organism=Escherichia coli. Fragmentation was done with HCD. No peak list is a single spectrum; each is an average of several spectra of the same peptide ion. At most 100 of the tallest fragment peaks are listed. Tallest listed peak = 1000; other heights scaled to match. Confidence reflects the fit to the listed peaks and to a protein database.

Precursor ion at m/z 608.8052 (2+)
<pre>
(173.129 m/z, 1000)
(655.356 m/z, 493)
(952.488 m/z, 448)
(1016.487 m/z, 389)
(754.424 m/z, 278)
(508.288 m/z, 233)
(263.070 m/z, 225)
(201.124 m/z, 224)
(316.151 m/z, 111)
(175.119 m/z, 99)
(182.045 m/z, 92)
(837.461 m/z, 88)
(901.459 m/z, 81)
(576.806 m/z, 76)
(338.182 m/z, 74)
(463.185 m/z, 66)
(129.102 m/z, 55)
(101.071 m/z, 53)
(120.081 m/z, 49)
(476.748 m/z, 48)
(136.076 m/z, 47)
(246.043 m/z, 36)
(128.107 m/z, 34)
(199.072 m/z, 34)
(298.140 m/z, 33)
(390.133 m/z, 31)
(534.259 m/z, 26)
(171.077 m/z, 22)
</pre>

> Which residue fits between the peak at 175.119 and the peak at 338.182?
Taking the difference yields 163.063, in agreement with tyrosine (Y), residue mass 163.063.

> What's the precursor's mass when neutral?
Multiplying (m/z − 1.00728) by 2 gives a neutral mass of 1215.596 Da.

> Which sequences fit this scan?
TVDM(ox)VFGLYR
Reliability: near certain, 99%
Also possible: none in contention

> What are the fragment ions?
175.119 [y1], 338.182 [y2], 508.288 [y4], 655.356 [y5], 754.424 [y6], 901.459 [y7], 1016.487 [y8], 201.124 [b2], 316.151 [b3], 463.185 [b4], 837.461 [y7-CH4SO], 952.488 [y8-CH4SO], 298.140 [b3-H2O], 173.129 [a2], 576.806 [prec-CH4SO 2+], 263.070 [int(DM(ox))], 120.081 [imm. F], 136.076 [imm. Y]

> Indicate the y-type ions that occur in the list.
y1, y2, y4, y5, y6, y7 and y8.

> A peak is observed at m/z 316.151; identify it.
The signal at m/z 316.151 is annotated b3: the first 3 residues (TVD), charge 1+.

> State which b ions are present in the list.
b2, b3 and b4.

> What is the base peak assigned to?
The peak at m/z 173.129 is the ion a2, which here means the first 2 residues (TV), charge 1+, minus CO.